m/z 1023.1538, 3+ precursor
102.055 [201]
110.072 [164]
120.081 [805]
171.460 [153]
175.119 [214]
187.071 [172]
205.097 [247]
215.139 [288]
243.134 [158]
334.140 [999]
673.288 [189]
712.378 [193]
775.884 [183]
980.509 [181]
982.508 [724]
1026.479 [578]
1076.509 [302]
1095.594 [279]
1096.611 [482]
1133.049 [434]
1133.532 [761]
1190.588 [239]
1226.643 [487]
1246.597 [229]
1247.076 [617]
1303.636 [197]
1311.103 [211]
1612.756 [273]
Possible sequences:
- FGEIENLNVC(+57.02)DNLADHMIGNVYVQFR	90%
Modified residues: carbamidomethylation on C10
Monoisotopic mass: 3066.4328 Da
Explained intensity: 60%
Bond coverage: 9 of 25
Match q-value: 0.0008
Measured neutral mass: 3066.440 Da
Order taken from the database: F1-G2, I4-E5, N6-V9, C10-H16, G19-V21, Y22-F25
Explained peaks: 334.140 = b3, 120.081 = immonium F, 982.508 = y8, 1026.479 = y17++, 1226.643 = y10, 215.139 = int(EI-CO), 1095.594 = y9, 205.097 = b2, 1246.597 = y21++, 175.119 = y1, 102.055 = immonium E, 712.378 = y5, 673.288 = b6-NH3, 187.071 = int(GE), 110.072 = immonium H, 243.134 = int(EI)

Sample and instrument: Digestion: trypsin. Instrument = Q Exactive.